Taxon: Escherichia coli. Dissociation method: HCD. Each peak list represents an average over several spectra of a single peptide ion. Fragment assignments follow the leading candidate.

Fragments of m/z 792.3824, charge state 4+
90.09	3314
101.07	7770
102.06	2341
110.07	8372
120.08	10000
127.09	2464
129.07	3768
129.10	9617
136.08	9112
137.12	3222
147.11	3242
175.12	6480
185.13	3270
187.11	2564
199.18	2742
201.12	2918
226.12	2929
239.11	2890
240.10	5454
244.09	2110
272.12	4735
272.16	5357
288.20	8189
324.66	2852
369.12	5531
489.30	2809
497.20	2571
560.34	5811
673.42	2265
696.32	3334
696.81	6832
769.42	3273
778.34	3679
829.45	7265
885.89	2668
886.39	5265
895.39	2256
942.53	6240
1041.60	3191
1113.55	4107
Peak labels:
- 147.11: y(1)+
- 489.30: y(5)+
- 560.34: y(6)+
- 673.42: y(7)+
- 129.10: y(1)-H2O+
- 272.16: y(6)-NH3++
- 239.11: b(2)-H2O+
- 240.10: b(2)-NH3+
- 497.20: b(4)-H2O+
- 696.32: b(11)-H2O++
- 696.81: b(11)-NH3++
- 778.34: b(12)-NH3++
- 895.39: b(14)-NH3++
- 101.07: a(1)+
- 185.13: int IA
- 187.11: int SV
- 102.06: immonium E
- 110.07: immonium H
- 120.08: immonium F
- 136.08: immonium Y
Assignment: QQEEPEHFRLDYFSVQSGSNDIATAAVK
Probability: 0.60
Lower-ranked matches: -